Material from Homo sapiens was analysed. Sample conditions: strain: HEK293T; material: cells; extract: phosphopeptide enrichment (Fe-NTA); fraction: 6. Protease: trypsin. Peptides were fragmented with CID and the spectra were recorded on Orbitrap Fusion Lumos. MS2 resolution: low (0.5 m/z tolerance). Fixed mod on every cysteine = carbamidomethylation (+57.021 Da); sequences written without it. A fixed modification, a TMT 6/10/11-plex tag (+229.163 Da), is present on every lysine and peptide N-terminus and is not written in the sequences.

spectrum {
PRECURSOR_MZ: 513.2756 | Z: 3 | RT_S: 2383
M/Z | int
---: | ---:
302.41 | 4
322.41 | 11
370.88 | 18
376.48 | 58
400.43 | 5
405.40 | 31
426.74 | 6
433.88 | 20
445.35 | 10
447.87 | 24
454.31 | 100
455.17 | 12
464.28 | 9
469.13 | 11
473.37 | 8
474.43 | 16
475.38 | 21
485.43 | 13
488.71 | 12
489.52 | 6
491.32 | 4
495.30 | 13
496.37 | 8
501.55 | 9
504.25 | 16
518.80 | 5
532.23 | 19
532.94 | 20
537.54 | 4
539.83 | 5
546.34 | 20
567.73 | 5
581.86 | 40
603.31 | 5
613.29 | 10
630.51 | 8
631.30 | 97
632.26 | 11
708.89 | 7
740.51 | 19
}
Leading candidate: QSWPS[Phospho]PAVK
Estimated probability: 99%
PTMs: phosphorylation on S5
Theoretical neutral mass: 1536.8107 Da
Bond coverage: 6 of 8
Precursor neutral mass: 1536.805 Da
Peaks accounted for: y6^2 = 454.31; b3 = 631.30; y1 = 376.48; b8^2 = 581.86; y6-H3PO4^2 or y5^2 = 405.40; b6-H3PO4^2 = 447.87; y2 = 475.38; y3 = 546.34; b7^2 = 532.23; b3+i = 632.26; y4^2 = 322.41; b2 = 445.35; b3-H2O = 613.29; a3 = 603.31